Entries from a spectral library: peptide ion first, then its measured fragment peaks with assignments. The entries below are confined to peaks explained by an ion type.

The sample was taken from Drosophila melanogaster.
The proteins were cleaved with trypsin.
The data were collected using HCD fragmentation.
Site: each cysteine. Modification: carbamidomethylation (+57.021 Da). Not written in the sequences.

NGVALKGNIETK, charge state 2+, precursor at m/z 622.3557
129.103 999 y1-H2O
130.087 230 y1-NH3
147.113 535 y1
172.072 838 b2
248.162 741 y2
254.114 200 b3-NH3
271.141 892 b3
342.178 410 b4
661.354 669 y6
789.451 553 y7
902.535 438 y8
973.570 903 y9
Estimated probability: 0.99